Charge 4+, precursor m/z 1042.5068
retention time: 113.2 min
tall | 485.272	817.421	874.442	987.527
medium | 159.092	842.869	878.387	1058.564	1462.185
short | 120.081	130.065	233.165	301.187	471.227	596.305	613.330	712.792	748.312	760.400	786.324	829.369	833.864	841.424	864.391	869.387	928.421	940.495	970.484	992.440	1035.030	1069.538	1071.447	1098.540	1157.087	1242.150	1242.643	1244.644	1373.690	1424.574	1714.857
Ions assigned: 301.187: y3 +GPK | 485.272: y5 +PS | 613.330: y6 +Q | 760.400: y7 +F | 817.421: y8 +G | 874.442: y9 +G | 987.527: y10 +L | 1058.564: y11 +A | 1244.644: y12 +W | 1373.690: y13 +E | 1714.857: y16 +PMI | 1157.087: y21++ | 1242.150: y23++ +AV | 1071.447: b9 | 842.869: b15++ | 878.387: b16++ +A | 992.440: b18++ +VE | 1462.185: b26++ | 596.305: y6-NH3 | 833.864: b15-H2O++ | 233.165: a2 | 471.227: internal PMIE | 120.081: imm F | 159.092: imm W | 1242.643: y23++ M+1
ID: LFPVC(+57.02)HDSDE(-18.01)SDTAKAVEVQNKPMIEWALGGFQPSGPK 0.10 / LFPVC(+57.02)HDSDESD(-18.01)TAKAVEVQNKPMIEWALGGFQPSGPK 0.10 / LFPVC(+57.02)HDSDES(-18.01)DTAKAVEVQNKPMIEWALGGFQPSGPK 0.05 / LFPVC(+57.02)HDSDESDT(-18.01)AKAVEVQNKPMIEWALGGFQPSGPK 0.05 / none of these 0.70
Localization is not certain.
Measured neutral mass: 4165.998 Da

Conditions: Sample: Homo sapiens. The sample: material: recombinant DNMT3A1 (1-427) in complex with H3Kc36me2 nucleosomes; treatment: EDC/sulfo-NHS cross-linking; extract: gel bands above DNMT3A1 1-427, tryptic digest. Digest: trypsin. Instrument | Orbitrap Fusion Lumos.